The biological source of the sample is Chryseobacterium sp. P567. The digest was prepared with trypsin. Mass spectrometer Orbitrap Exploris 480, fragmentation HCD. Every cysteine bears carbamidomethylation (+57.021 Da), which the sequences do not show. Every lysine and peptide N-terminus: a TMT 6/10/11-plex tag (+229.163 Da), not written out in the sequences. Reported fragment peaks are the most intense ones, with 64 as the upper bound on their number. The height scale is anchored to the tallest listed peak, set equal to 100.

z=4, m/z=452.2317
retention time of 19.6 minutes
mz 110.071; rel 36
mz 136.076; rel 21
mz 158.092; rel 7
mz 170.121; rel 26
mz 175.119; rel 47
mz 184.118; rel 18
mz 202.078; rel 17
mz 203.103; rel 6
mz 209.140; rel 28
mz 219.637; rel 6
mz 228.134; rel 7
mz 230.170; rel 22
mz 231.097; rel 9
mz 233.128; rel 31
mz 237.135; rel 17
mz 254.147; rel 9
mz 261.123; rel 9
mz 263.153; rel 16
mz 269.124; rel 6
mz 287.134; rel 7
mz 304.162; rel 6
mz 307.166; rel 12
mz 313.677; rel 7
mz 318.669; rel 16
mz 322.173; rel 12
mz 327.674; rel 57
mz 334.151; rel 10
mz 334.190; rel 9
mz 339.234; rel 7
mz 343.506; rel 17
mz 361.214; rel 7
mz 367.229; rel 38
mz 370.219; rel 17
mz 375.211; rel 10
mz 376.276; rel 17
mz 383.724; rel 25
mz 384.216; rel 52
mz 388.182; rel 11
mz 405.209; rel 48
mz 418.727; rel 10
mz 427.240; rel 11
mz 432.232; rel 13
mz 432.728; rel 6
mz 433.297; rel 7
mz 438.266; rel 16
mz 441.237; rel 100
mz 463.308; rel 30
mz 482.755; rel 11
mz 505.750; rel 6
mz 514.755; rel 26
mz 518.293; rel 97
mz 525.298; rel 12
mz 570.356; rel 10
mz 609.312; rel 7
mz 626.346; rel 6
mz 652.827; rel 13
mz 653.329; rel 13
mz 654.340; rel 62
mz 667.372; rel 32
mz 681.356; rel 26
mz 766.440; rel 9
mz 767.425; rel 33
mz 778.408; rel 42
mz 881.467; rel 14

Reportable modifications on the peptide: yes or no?
Yes; oxidation on M7.

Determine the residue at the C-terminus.
Arginine, i.e. R.

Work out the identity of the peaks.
{"175.119": "y1+", "304.162": "y2+", "405.209": "y3+", "518.293": "y4+", "681.356": "y5+", "778.408": "y6+", "367.229": "b1+", "184.118": "b1++", "438.266": "b2+", "219.637": "b2++", "525.298": "b3+", "263.153": "b3++", "654.340": "b4+", "327.674": "b4++", "767.425": "b5+", "384.216": "b5++", "881.467": "b6+", "441.237": "b6++", "514.755": "b7++", "158.092": "y1-NH3+", "287.134": "y2-NH3+", "388.182": "y3-NH3+", "254.147": "b3-H2O++", "318.669": "b4-H2O++", "375.211": "b5-H2O++", "432.232": "b6-H2O++", "432.728": "b6-NH3++", "505.750": "b7-H2O++", "339.234": "a1+", "626.346": "a4+", "203.103": "int. TE-CO", "228.134": "int. LN", "231.097": "int. TE", "233.128": "int. PY-CO", "261.123": "int. PY", "110.071": "imm. H", "136.076": "imm. Y", "230.170": "cleaved tag"}

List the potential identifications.
  HASELNM[+15.9949]PYITER 0.99

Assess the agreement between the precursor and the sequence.
The expected m/z is 452.2318, making the error -0.2 ppm.

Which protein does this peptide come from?
Small ribosomal subunit protein uS2 (rpsB, A0A411DHX8, Chryseobacterium indologenes), residues 83 to 95 (not unique: other genes encoding it, 1).

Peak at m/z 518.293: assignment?
At m/z 518.293: y4+, corresponding to the last 4 residues (ITER), charge 1+.